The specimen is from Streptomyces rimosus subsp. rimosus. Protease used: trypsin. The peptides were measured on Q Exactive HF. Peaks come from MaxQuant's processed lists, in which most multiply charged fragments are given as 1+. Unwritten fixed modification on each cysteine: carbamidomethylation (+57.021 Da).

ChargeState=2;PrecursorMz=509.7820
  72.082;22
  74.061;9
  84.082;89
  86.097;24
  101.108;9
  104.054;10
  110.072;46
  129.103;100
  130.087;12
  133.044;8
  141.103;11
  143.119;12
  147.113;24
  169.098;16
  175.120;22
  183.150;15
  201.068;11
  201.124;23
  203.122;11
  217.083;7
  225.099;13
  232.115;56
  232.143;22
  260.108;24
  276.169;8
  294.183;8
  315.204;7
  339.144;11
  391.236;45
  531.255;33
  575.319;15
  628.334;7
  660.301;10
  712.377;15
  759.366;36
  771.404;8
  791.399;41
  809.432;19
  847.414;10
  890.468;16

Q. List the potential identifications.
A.
- KVAEAEPFK - very high, 99%

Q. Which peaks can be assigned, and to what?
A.
129.103,y1-H2O
84.082,imm(K-NH3)
391.236,y3
791.399,y7
147.113,y1
72.082,imm(V)
890.468,y8
130.087,y1-NH3
101.108,a1
294.183,y2
628.334,b6

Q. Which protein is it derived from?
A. Choline oxidase (codA, A0ABY3YZV9), residues 403 to 411.

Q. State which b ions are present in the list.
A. b6.